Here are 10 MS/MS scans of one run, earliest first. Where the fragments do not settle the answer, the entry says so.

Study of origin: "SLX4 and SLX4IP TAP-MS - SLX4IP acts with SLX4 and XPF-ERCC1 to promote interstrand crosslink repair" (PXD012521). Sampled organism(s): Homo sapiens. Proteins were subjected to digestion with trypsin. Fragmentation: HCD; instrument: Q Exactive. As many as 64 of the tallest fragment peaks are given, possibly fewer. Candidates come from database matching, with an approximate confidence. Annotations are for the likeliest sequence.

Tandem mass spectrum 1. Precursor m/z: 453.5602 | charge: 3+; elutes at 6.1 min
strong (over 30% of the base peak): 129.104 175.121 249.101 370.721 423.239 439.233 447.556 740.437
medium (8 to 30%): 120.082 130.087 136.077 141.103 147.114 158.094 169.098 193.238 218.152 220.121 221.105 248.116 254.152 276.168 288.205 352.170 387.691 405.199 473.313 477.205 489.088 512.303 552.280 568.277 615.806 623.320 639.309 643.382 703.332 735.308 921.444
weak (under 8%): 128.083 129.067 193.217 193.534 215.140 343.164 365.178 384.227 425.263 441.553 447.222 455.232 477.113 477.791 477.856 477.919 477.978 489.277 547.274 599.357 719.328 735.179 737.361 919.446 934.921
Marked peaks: {"175.121": "y1", "276.168": "y2", "423.239": "y3", "552.280": "y4", "623.320": "y5", "737.361": "y6", "547.274": "y9++", "615.806": "y10++", "158.094": "y1-NH3", "248.116": "b2-H2O", "249.101": "b2-NH3", "405.199": "b3-NH3", "719.328": "b6-NH3", "447.556": "p-H2O+++", "120.082": "imm F"}
Potential peptides:
1) QHRP[+15.9949]SNAEFTR (fair, 70%)
Observed mass: 1357.659 Da

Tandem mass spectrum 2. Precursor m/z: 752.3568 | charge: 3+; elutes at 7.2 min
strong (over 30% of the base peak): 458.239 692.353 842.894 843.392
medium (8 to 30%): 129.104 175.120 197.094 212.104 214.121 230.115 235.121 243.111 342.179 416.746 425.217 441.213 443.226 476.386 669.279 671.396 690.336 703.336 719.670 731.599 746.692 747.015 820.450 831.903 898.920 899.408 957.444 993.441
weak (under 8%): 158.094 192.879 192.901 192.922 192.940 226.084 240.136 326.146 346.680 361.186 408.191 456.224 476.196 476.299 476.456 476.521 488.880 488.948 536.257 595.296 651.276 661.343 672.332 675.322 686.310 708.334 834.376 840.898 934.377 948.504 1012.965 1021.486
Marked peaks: {"175.120": "y1", "361.186": "y3", "458.239": "y4", "595.296": "y5", "692.353": "y6", "346.680": "y6++", "820.450": "y7", "948.504": "y8", "661.343": "y12++", "842.894": "y15++", "957.444": "y17++", "1021.486": "y18++", "214.121": "b2", "342.179": "b3", "443.226": "b4", "899.408": "b16++", "158.094": "y1-NH3", "441.213": "y4-NH3", "675.322": "y6-NH3", "834.376": "y15-NH3++", "1012.965": "y18-NH3++", "197.094": "b2-NH3", "425.217": "b4-H2O", "746.692": "p-NH3+++", "212.104": "int QT-H2O", "230.115": "int QT", "235.121": "int PH", "243.111": "int NQ", "843.392": "y15++ M+1"}
Potential peptides:
1) VNQTQPEDTSGQQKPHPGER with a sodium ion in place of a proton (+21.982 Da); the site is not settled (good, 90%)
Species: Homo sapiens
Observed mass: 2254.049 Da

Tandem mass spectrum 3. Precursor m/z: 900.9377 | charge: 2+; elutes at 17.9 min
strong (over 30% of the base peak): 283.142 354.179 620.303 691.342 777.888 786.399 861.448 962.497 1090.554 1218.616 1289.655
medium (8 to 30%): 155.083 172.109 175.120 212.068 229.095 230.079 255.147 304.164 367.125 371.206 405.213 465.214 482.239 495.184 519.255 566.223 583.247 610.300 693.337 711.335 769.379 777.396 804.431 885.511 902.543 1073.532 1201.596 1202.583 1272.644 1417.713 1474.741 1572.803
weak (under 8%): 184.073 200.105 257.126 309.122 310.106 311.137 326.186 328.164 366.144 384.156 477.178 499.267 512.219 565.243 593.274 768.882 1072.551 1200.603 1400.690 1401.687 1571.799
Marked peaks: {"175.120": "y1", "304.164": "y2", "405.213": "y3", "519.255": "y4", "620.303": "y5", "691.342": "y6", "804.431": "y7", "861.448": "y8", "962.497": "y9", "1090.554": "y10", "1218.616": "y11", "1289.655": "y12", "1417.713": "y13", "1474.741": "y14", "1571.799": "y15", "786.399": "y15++", "230.079": "b2", "384.156": "b4", "512.219": "b5", "583.247": "b6", "1072.551": "y10-H2O", "1073.532": "y10-NH3", "1200.603": "y11-H2O", "1201.596": "y11-NH3", "1400.690": "y13-NH3", "777.396": "y15-H2O++", "777.888": "y15-NH3++", "212.068": "b2-H2O", "309.122": "b3-H2O", "310.106": "b3-NH3", "366.144": "b4-H2O", "367.125": "b4-NH3", "495.184": "b5-NH3", "565.243": "b6-H2O", "566.223": "b6-NH3", "155.083": "int PG", "172.109": "int QA-CO", "200.105": "int QA", "257.126": "int QQ", "283.142": "int PGQ", "328.164": "int QAQ", "354.179": "int PGQA", "482.239": "int PGQAQ", "610.300": "int PGQAQQ", "1401.687": "y13-NH3 M+1", "1572.803": "y15 M+1"}
Potential peptides:
1) NN[+0.9840]PGQAQQTGLATNTER (fair, 75%)
2) N[+0.9840]NPGQAQQTGLATNTER (speculative, 25%)
Species: Homo sapiens
Observed mass: 1799.861 Da

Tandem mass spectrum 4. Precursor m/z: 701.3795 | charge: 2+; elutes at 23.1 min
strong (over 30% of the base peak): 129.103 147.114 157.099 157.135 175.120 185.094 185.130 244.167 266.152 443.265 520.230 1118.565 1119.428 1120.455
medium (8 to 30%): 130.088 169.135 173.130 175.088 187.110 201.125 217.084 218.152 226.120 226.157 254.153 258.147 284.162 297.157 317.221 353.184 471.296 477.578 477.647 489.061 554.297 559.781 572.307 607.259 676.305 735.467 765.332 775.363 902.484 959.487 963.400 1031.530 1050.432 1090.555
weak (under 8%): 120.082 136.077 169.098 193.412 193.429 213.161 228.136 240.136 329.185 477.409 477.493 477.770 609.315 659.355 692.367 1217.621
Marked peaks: {"147.114": "y1", "218.152": "y2", "443.265": "y4", "572.307": "y5", "902.484": "y7", "1031.530": "y8", "1118.565": "y9", "559.781": "y9++", "1217.621": "y10", "609.315": "y10++", "185.130": "b2", "959.487": "b8", "129.103": "y1-H2O", "130.088": "y1-NH3", "201.125": "y2-NH3", "329.185": "y3-NH3", "554.297": "y5-H2O", "157.135": "a2", "692.367": "p-H2O++", "297.157": "int PQA"}
Potential peptides:
1) ALVSEW[+15.9949]KEPQAK (fair, 75%)
Observed mass: 1400.744 Da

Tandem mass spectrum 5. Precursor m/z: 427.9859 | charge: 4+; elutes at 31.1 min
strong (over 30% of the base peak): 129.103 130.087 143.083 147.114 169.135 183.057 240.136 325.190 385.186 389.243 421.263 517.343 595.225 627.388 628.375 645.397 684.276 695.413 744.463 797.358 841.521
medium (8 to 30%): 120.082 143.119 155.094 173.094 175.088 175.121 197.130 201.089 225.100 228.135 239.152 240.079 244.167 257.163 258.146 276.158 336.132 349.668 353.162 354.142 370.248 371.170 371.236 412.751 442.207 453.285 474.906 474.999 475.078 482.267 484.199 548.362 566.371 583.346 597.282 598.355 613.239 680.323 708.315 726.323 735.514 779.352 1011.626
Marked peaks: {"147.114": "y1", "276.158": "y2", "389.243": "y3", "517.343": "y4", "645.397": "y5", "744.463": "y6", "841.521": "y7", "421.263": "y7++", "1011.626": "y9", "143.083": "b2", "129.103": "y1-H2O", "130.087": "y1-NH3", "258.146": "y2-H2O", "371.236": "y3-H2O", "627.388": "y5-H2O", "628.375": "y5-NH3", "412.751": "y7-NH3++", "598.355": "y10-H2O++", "325.190": "int PVQ", "336.132": "int ESH-H2O", "354.142": "int ESH", "370.248": "int QKL", "453.285": "int PVQK", "484.199": "int SHW[+15.9949]G", "566.371": "int PVQKL", "695.413": "int PVQKLE"}
Potential peptides:
1) AAESHW[+15.9949]GLPVQKLEK (tentative, 55%)
2) AAESH[+15.9949]WGLPVQKLEK (speculative, 15%)
Observed mass: 1707.914 Da

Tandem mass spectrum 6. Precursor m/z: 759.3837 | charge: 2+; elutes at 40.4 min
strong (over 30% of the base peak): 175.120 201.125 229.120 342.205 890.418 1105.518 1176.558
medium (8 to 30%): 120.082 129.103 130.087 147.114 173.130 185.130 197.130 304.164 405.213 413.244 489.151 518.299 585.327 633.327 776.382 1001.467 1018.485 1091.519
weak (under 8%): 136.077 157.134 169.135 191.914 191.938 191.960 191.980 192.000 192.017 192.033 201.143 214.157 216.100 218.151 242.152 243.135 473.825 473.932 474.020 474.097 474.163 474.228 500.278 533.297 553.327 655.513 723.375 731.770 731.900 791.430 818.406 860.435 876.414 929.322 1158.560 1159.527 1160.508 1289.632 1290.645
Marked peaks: {"175.120": "y1", "304.164": "y2", "405.213": "y3", "518.299": "y4", "633.327": "y5", "776.382": "y6", "890.418": "y7", "1018.485": "y8", "1105.518": "y9", "1176.558": "y10", "1289.632": "y11", "229.120": "b2", "342.205": "b3", "413.244": "b4", "500.278": "b5", "1001.467": "y8-NH3", "1158.560": "y10-H2O", "1159.527": "y10-NH3", "201.125": "a2", "157.134": "int LA-CO", "185.130": "int LA", "216.100": "int SQ", "1290.645": "y11 M+1"}
Potential peptides:
1) DLLASQNE[+14.0157]DLTER (good, 90%)
Calculated monoisotopic mass: 1516.7369 Da
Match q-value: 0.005
Species: Homo sapiens
Observed mass: 1516.753 Da

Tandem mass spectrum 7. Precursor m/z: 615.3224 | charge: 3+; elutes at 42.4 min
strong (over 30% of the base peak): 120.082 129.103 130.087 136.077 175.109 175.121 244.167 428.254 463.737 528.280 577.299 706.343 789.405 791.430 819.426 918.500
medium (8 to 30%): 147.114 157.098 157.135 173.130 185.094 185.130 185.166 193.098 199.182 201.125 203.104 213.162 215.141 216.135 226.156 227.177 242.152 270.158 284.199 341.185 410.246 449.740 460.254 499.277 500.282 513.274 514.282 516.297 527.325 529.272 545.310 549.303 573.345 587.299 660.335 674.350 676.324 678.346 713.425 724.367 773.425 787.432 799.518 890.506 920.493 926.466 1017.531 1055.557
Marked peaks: {"175.121": "y1", "577.299": "y5", "706.343": "y6", "819.426": "y7", "918.500": "y8", "1055.557": "y9", "528.280": "y9++", "203.104": "b2", "676.324": "b6", "789.405": "b7", "926.466": "b8", "463.737": "b8++", "513.274": "b9++", "185.094": "b2-H2O", "175.109": "a2"}
Potential peptides:
1) TTSKEELHVLES[+27.9949]LSSR (speculative, 30%)
2) TTSKEELHVLESLS[+27.9949]SR (speculative, 30%)
3) TTSKEELHVLESLSS[+27.9949]R (speculative, 30%)
Species: Homo sapiens
Observed mass: 1842.945 Da

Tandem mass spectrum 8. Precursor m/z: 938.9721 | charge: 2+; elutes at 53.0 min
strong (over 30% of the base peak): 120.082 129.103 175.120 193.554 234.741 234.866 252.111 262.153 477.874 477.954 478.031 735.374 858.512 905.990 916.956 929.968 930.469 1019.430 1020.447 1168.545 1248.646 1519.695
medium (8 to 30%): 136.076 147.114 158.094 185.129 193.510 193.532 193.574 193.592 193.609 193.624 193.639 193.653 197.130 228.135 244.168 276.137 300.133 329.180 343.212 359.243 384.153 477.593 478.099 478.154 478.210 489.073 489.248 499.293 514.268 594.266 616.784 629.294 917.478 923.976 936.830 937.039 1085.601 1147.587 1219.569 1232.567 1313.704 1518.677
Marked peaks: {"175.120": "y1", "359.243": "y3", "858.512": "y8", "1248.646": "y12", "300.133": "b2", "629.294": "b5", "1019.430": "b9", "158.094": "y1-NH3", "384.153": "b3-NH3", "594.266": "b11-H2O++", "929.968": "p-H2O++", "930.469": "p-H2O++ M+1"}
Potential peptides:
1) [+27.9949]-RDTVETSSDSVIAEIAR (speculative, 35%)
Observed mass: 1875.930 Da

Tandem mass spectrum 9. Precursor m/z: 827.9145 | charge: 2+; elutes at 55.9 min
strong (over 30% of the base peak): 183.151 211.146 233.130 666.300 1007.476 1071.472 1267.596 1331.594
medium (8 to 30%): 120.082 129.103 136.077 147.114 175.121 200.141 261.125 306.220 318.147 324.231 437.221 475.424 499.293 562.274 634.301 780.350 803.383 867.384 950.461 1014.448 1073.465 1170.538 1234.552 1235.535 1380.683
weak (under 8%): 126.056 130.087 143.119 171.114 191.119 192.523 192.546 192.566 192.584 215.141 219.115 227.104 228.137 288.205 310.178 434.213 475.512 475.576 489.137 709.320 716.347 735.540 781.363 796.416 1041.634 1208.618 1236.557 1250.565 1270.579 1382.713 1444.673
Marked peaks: {"175.121": "y1", "434.213": "y3", "562.274": "y4", "709.320": "y5", "780.350": "y6", "867.384": "y7", "1014.448": "y8", "1071.472": "y9", "1234.552": "y10", "1331.594": "y11", "666.300": "y11++", "1444.673": "y12", "211.146": "b2", "324.231": "b3", "803.383": "y7-CH4SO", "1007.476": "y9-CH4SO", "1170.538": "y10-CH4SO", "1267.596": "y11-CH4SO", "634.301": "y11-CH4SO++", "1380.683": "y12-CH4SO", "306.220": "b3-H2O", "183.151": "a2", "233.130": "int PY-CO", "261.125": "int PY", "318.147": "int PYG", "120.082": "imm F", "136.077": "imm Y"}
Potential peptides:
1) LPLPYGFSAM[+15.9949]QGW[+15.9949]R (fair, 75%)
Observed mass: 1653.814 Da

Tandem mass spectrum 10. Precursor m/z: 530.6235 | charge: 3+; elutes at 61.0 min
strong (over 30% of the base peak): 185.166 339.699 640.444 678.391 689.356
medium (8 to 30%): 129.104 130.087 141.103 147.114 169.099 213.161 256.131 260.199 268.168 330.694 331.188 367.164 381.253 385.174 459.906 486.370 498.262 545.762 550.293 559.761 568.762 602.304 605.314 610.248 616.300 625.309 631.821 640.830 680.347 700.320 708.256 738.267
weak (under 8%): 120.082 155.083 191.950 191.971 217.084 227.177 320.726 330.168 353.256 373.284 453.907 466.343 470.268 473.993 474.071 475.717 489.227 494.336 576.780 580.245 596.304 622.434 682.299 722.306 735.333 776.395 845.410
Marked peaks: {"147.114": "y1", "260.199": "y2", "373.284": "y3", "486.370": "y4", "640.444": "y6", "320.726": "y6++", "605.314": "y11++", "640.830": "y12++", "689.356": "y13++", "459.906": "y13+++", "213.161": "b2", "381.253": "b4", "129.104": "y1-H2O", "130.087": "y1-NH3", "776.395": "y7-NH3", "596.304": "y11-H2O++", "631.821": "y12-H2O++", "680.347": "y13-H2O++", "185.166": "a2", "353.256": "a4", "141.103": "int PA-CO", "155.083": "int PG", "169.099": "int PA", "217.084": "int SE", "227.177": "int LL", "256.131": "int PAS", "268.168": "int PGL", "330.168": "int SEL", "385.174": "int PASE", "494.336": "int PGLLL", "498.262": "int PASEL"}
Potential peptides:
1) VLPASELSDPGLLLK, carrying a calcium ion in place of two protons (+37.947 Da) at an undetermined site (good, 90%)
Species: Homo sapiens
Observed mass: 1588.849 Da